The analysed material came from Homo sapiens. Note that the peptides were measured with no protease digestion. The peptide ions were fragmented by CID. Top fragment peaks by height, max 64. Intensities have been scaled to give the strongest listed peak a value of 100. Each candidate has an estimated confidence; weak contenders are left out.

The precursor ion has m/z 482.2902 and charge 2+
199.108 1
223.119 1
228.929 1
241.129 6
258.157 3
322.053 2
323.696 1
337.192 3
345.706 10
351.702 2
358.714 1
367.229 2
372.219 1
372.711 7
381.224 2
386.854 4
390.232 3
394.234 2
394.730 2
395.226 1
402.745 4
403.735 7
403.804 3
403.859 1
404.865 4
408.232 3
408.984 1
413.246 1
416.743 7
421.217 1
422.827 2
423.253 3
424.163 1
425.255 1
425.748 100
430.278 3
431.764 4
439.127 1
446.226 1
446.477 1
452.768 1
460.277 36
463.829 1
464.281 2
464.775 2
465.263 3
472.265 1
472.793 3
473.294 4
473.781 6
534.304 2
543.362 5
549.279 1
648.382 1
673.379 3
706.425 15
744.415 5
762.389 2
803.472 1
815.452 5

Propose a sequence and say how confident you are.
  TRYLRAAL | near certain

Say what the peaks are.
430.278 y4
543.362 y5
706.425 y6
431.764 y7(2+)
258.157 b2
421.217 b3
534.304 b4
345.706 b5(2+)
381.224 b6(2+)
416.743 b7(2+)
413.246 y4-17
423.253 y7-17(2+)
241.129 b2-17
673.379 b5-17
337.192 b5-17(2+)
744.415 b6-17
372.219 b6-18(2+)
372.711 b6-17(2+)
815.452 b7-17
408.232 b7-17(2+)
473.781 precursor-17(2+)

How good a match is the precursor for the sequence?
Compared with the calculated m/z (482.2904), the error amounts to -0.3 ppm.

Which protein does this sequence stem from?
C-type lectin domain family 11 member A (CLEC11A, Q9Y240), residues 224 to 231.